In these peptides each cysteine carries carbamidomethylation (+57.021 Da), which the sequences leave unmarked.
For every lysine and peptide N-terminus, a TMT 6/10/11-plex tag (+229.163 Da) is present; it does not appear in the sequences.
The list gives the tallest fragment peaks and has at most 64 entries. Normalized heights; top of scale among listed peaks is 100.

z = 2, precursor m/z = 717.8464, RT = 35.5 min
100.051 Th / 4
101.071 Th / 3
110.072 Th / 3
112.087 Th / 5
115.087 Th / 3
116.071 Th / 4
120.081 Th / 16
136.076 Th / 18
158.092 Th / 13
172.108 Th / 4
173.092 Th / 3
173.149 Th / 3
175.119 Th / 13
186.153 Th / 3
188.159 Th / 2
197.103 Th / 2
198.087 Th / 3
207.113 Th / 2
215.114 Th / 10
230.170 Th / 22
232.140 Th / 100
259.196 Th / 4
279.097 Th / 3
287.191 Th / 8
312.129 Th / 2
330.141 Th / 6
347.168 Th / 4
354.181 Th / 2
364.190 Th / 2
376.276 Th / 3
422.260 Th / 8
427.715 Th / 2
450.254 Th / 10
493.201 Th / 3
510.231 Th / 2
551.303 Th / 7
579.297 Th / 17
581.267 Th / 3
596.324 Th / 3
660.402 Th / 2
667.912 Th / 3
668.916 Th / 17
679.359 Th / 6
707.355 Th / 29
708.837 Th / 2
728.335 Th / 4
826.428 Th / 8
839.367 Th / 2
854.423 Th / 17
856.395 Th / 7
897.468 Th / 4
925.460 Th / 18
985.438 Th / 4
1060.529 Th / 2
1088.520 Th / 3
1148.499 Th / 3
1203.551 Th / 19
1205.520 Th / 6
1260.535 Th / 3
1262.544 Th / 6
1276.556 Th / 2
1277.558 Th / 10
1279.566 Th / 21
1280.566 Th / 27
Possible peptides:
- GYEQFAYDGR (almost certain)
Chemical formula: C62[13C]4H92N15[15N]O20; Calculated mass: 1433.6778 Da; Explained intensity: 74%; Cleavages seen: 9 of 9; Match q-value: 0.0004; Neutral mass: 1433.678 Da
Marked peaks: immonium Q at 101.07; immonium R-NH3 at 112.09; immonium F at 120.08; immonium Y at 136.08; y1-NH3 at 158.09; y1 at 175.12; y2-NH3 at 215.11; cleaved tag at 230.17; y2 at 232.14; a1 at 259.20; internal YD at 279.10; b1 at 287.19; y3-NH3 at 330.14; y3 at 347.17; a2 at 422.26; b2 at 450.25; y4-NH3 at 493.20; y4 at 510.23; a3 at 551.30; b3 at 579.30; y5 at 581.27; a4 at 679.36; b4 at 707.36; precursor-H2O++ at 708.84; y6 at 728.34; a5 at 826.43; y7-NH3 at 839.37; b5 at 854.42; y7 at 856.40; a6 at 897.47; b6 at 925.46; y8 at 985.44; a7 at 1060.53; b7 at 1088.52; y9 at 1148.50; b8 at 1203.55

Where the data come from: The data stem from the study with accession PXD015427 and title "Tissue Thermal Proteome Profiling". This one is from Rattus norvegicus. Thermal proteome profiling is applied to tissues from animals dosed with the histone deacetylase inhibitor panobinostat, and to whole blood, to map proteome-wide thermal stability and organ-specific target and off-target engagement. Samples heated across a temperature range are multiplexed with TMT10 labels, so each run holds several temperature points. Proteins were proteolysed with trypsin. The measurements used Q Exactive as the mass spectrometer and HCD for fragmentation.